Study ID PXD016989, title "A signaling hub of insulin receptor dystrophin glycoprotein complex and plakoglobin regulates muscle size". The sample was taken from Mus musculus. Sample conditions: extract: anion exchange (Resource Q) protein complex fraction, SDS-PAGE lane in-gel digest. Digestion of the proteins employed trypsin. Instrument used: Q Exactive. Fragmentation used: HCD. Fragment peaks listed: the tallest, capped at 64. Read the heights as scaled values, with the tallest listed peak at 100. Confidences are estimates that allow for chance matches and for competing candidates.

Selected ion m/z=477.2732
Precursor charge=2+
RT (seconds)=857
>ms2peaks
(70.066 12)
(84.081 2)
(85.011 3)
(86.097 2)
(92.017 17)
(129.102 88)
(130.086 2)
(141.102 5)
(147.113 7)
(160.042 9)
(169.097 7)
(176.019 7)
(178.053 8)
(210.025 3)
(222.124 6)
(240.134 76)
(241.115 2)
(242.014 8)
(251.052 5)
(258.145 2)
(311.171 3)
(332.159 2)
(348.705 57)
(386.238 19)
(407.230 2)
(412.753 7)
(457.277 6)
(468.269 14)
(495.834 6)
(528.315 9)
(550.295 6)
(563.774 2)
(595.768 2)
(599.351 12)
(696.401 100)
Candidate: EKPAAAPAAK - 99%
Monoisotopic mass: 952.5342 Da
Mass error: -2.4 ppm
Bonds covered: 7 of 9
Residues whose order the peaks leave open: P7-A9
Fragment assignments: 70.066 -> imm(P) | 84.081 -> imm(K-NH3) | 129.102 -> y1-H2O | 130.086 -> y1-NH3 | 141.102 -> internal-PA-CO | 147.113 -> y1 | 169.097 -> internal-PA | 240.134 -> b2-H2O | 241.115 -> b2-NH3 | 258.145 -> b2 | 311.171 -> internal-PAAA | 348.705 -> y8^2 | 386.238 -> y4 | 412.753 -> y9^2 | 457.277 -> y5 | 468.269 -> precursor-H2O^2 | 528.315 -> y6 | 550.295 -> b6-H2O | 599.351 -> y7 | 696.401 -> y8